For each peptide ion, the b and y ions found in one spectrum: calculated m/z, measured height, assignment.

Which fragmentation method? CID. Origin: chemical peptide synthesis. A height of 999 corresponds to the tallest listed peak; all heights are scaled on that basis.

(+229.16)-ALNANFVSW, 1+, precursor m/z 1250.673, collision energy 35
414.291 = 40 b2
528.334 = 120 b3
599.371 = 120 b4
713.414 = 290 b5
860.483 = 689 b6
959.551 = 999 b7
1046.583 = 589 b8

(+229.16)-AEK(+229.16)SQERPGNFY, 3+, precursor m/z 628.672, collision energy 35
301.207 = 167 b1
329.150 = 111 y2
394.258 = 222 b3++
430.250 = 610 b2
437.774 = 222 b4++
501.803 = 610 b5++
566.324 = 999 b6++
597.267 = 666 y5
644.375 = 666 b7++
721.412 = 56 b9++
727.883 = 888 y10++
753.368 = 555 y6
778.433 = 500 b10++
787.508 = 56 b3
792.404 = 333 y11++
851.967 = 167 b11++
882.410 = 111 y7
1010.469 = 56 y8
1097.501 = 167 y9
1131.641 = 56 b6

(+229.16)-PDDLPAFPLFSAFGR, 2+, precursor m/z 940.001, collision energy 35
379.209 = 10 y3
442.250 = 230 b2
521.279 = 40 y9++
537.278 = 20 y5
556.798 = 60 y10++
557.277 = 999 b3
661.866 = 20 y12++
670.361 = 250 b4
684.346 = 20 y6
767.414 = 40 b5
797.430 = 20 y7
838.451 = 80 b6
894.483 = 160 y8
985.519 = 180 b7
1041.552 = 40 y9
1082.572 = 10 b8
1112.589 = 30 y10
1195.656 = 30 b9
1209.641 = 440 y11
1322.726 = 849 y12
1342.724 = 30 b10
1429.756 = 10 b11
1437.753 = 240 y13
1552.779 = 10 y14
1647.862 = 10 b13
1704.883 = 40 b14

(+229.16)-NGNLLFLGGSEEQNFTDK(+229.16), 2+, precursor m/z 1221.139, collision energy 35
344.213 = 20 b1
376.276 = 340 y1
401.235 = 30 b2
491.303 = 70 y2
515.278 = 350 b3
592.350 = 140 y3
628.362 = 490 b4
739.419 = 150 y4
741.446 = 749 b5
853.462 = 220 y5
888.514 = 849 b6
964.004 = 60 y15++
981.520 = 150 y6
1001.598 = 699 b7
1058.620 = 290 b8
1110.563 = 240 y7
1115.641 = 140 b9
1202.673 = 150 b10
1239.605 = 90 y8
1326.637 = 180 y9
1331.716 = 150 b11
1383.659 = 260 y10
1440.680 = 999 y11
1460.758 = 220 b12
1553.765 = 579 y12
1588.817 = 110 b13
1700.833 = 529 y13
1702.860 = 110 b14
1813.917 = 170 y14
1849.928 = 60 b15
1927.001 = 40 y15
1950.976 = 30 b16

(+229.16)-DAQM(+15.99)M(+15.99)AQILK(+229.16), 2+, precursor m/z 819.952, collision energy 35
345.197 = 599 b1
376.276 = 999 y1
489.360 = 799 y2
544.293 = 400 b3
602.444 = 400 y3
730.502 = 200 y4
801.540 = 400 y5
1150.543 = 400 b8
1263.627 = 599 b9
1294.706 = 200 y9

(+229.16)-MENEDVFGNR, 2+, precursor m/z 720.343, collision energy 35
346.183 = 30 y3
361.211 = 90 b1
490.253 = 160 b2
493.252 = 70 y4
592.320 = 999 y5
604.296 = 70 b3
707.347 = 90 y6
733.339 = 140 b4
836.390 = 40 y7
848.366 = 999 b5
947.434 = 260 b6
950.433 = 170 y8
1079.475 = 110 y9
1094.503 = 140 b7
1151.524 = 50 b8
1265.567 = 110 b9

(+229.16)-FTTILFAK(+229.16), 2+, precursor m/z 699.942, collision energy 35
376.276 = 380 y1
377.239 = 340 b1
447.313 = 569 y2
478.286 = 250 b2
579.334 = 599 b3
594.381 = 999 y3
692.418 = 170 b4
707.465 = 769 y4
805.502 = 899 b5
820.549 = 440 y5
921.597 = 430 y6
952.570 = 519 b6
1022.645 = 719 y7
1023.608 = 360 b7

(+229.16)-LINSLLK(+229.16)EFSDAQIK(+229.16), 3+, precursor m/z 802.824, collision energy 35
343.254 = 163 b1
376.276 = 235 y1
456.338 = 102 b2
489.360 = 163 y2
570.381 = 82 b3
617.418 = 102 y3
620.923 = 204 b7++
657.413 = 82 b4
685.445 = 326 b8++
688.456 = 836 y4
758.979 = 296 b9++
762.445 = 112 y9++
770.497 = 122 b5
818.987 = 122 y10++
860.008 = 999 b11++
875.529 = 82 y11++
883.581 = 112 b6
890.514 = 194 y6
895.527 = 204 b12++
919.045 = 133 y12++
959.556 = 500 b13++
976.067 = 347 y13++
1016.098 = 255 b14++
1032.609 = 479 y14++
1037.583 = 214 y7
1166.625 = 112 y8
1240.839 = 20 b7
1369.882 = 20 b8
1523.883 = 20 y9
1719.009 = 20 b11